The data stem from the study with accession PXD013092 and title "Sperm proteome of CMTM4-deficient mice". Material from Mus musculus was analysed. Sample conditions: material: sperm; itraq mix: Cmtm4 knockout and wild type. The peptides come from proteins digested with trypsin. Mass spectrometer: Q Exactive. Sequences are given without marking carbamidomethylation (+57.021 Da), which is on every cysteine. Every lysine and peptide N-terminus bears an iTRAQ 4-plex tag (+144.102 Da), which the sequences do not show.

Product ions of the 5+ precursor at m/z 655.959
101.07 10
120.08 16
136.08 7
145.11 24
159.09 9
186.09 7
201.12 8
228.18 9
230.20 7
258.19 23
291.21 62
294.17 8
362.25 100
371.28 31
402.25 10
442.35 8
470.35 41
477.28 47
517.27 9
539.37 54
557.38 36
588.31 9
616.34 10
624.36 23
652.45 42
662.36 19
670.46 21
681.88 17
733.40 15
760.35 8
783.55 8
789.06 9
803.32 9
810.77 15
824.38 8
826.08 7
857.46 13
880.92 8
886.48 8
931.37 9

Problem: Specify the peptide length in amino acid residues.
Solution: Peptide length = 26 residues.

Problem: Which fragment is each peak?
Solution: y1 +K (291.21); y2 +A (362.25); y3 +D (477.28); y5 +GQ (662.36); y6 +A (733.40); y9++ +KEL (624.36); y10++ +D (681.88); y19+++ (789.06); b1 +I (258.19); b2 +L (371.28); b3 +V (470.35); b4 +S (557.38); b5 +L (670.46); b6 +L (783.55); b14++ (857.46); b19+++ (810.77); y4-NH3 (588.31); y4-H2O++ (294.17); b4-H2O (539.37); b5-H2O (652.45); a1 (230.20); a3 (442.35); internal GQ (186.09); internal SL (201.12); internal KE (402.25); internal DKE (517.27); internal VDKE (616.34); immonium Q (101.07); cleaved tag (145.11)

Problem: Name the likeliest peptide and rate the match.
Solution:
1) ILVSLLQASRDEEDTVDKELAGQDAK (99%)

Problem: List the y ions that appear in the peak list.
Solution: y1, y2, y3, y5, y6, y9, y10 and y19.

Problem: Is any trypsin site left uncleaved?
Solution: Missed after R10 and K18; count 2.

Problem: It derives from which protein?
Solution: Annexin A13 (Anxa13, Q99JG3), residues 152 to 177.

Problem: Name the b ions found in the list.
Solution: b1, b2, b3, b4, b5, b6, b14 and b19.